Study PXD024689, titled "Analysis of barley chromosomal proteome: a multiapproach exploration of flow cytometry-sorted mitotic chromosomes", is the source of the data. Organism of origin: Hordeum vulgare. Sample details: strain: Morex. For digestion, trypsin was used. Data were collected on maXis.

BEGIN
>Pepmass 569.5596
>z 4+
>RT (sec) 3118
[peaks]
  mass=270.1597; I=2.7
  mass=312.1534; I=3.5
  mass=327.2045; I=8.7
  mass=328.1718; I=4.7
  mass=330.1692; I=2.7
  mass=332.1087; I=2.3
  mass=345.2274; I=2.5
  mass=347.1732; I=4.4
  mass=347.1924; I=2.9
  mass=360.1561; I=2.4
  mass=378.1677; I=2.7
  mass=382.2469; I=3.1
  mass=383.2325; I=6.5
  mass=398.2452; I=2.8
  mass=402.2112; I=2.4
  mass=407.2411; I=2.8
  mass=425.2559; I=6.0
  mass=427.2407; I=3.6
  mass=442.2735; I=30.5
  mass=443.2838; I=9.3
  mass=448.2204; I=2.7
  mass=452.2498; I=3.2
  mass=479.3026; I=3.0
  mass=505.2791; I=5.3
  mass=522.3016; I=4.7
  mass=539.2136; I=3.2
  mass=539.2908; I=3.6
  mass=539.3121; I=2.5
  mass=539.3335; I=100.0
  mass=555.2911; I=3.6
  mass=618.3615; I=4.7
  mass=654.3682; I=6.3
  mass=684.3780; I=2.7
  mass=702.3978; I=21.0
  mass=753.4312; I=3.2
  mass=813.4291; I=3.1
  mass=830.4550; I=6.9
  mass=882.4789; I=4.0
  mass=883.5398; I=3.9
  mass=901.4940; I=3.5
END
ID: MIPTKPMVVETFAQYPPLGR
Posterior probability: 90%
Also possible: nothing close
Chemical formula: C105H167N25O27S2
Calculated monoisotopic mass: 2274.1905 Da
Precursor error: +8.3 ppm
Intensity explained: 64%
Cleavages seen: 5 of 19
Measured neutral mass: 2274.209 Da
Fragment matches:
- 327.2045: int(PTK)
- 328.1718: int(PMV)
- 330.1692: int(VET)
- 345.2274: y3
- 347.1732: int(FAQ)
- 360.1561: int(ETF-H2O)
- 378.1677: int(ETF)
- 425.2559: y4-NH3
- 427.2407: int(PMVV)
- 448.2204: int(TFAQ)
- 522.3016: y5-NH3
- 539.3335: y5
- 555.2911: b10-NH3++
- 654.3682: int(PTKPMV)
- 702.3978: y6
- 813.4291: y7-NH3
- 830.4550: y7
- 901.4940: y8